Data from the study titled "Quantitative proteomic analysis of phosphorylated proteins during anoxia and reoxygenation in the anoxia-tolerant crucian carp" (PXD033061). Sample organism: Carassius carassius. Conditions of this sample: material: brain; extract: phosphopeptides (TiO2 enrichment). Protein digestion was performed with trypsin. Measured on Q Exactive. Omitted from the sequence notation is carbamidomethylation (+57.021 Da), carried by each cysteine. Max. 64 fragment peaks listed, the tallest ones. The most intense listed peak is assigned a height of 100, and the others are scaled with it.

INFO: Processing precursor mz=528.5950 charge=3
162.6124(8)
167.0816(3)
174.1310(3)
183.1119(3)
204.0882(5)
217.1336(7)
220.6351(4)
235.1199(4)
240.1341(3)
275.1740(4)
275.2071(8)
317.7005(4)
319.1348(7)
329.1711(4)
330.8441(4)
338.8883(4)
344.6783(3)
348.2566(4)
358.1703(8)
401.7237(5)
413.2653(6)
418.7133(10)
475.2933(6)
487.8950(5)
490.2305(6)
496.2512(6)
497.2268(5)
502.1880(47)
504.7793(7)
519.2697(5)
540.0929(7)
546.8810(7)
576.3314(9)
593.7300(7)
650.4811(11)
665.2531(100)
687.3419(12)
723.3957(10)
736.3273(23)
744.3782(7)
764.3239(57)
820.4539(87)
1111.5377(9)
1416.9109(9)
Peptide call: DRDDYVPFTAEKK
P(correct): 0.99
Runners-up: none
Theoretical neutral mass: 1582.7627 Da; Error: +0.3 ppm; Share of listed intensity explained: 64%; Bonds covered: 7 of 12; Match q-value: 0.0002; From protein: Tropomodulin-3-like (LOC113118570, A0A6P6RDW3); Precursor neutral mass: 1582.763 Da; Order not shown by the fragments: D1-D4, A10-E11
Fragment assignments: y2 at 275.2071, y7-H2O++ at 401.7237, y4 at 475.2933, b4 at 502.1880, y5 at 576.3314, b5 at 665.2531, y6 at 723.3957, a6 at 736.3273, b6 at 764.3239, y7 at 820.4539